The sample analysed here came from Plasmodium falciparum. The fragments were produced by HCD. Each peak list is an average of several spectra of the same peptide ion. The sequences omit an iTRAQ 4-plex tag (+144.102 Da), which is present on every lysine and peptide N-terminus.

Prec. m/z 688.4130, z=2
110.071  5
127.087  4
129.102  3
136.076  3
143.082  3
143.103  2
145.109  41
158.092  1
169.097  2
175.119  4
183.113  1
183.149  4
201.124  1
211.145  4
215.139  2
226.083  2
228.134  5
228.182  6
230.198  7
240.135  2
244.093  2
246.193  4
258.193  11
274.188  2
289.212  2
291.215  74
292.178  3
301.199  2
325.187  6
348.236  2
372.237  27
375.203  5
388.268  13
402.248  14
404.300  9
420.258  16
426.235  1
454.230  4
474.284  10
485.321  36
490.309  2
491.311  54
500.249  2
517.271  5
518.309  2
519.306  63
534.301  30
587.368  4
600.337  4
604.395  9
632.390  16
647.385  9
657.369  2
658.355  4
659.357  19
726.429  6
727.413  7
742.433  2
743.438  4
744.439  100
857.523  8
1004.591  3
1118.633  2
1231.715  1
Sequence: INFIPLNEK (very high, 99%)
Modifications: only the fixed ones; Chemical formula: C59[13C]6H106N14[15N]2O16; Calculated mass: 1374.8115 Da; Explained intensity: 76%; Bonds covered: 8 of 8; Stretches of unproven order: none
Annotation:
* 145.109 = whole tag
* 183.149 = IP-CO internal
* 211.145 = IP internal
* 226.083 = NE-H2O internal
* 228.134 = LN internal
* 230.198 = a1+
* 244.093 = NE internal
* 258.193 = b1+
* 274.188 = y1-NH3+
* 291.215 = y1+
* 325.187 = PLN internal
* 372.237 = b2+
* 375.203 = NFI internal
* 402.248 = y2-H2O+
* 420.258 = y2+
* 454.230 = PLNE internal
* 491.311 = a3+
* 517.271 = y3-NH3+
* 519.306 = b3+
* 534.301 = y3+
* 604.395 = a4+
* 632.390 = b4+
* 647.385 = y4+
* 726.429 = y5-H2O+
* 727.413 = y5-NH3+
* 744.439 = y5+
* 857.523 = y6+
* 1004.591 = y7+
* 1118.633 = y8+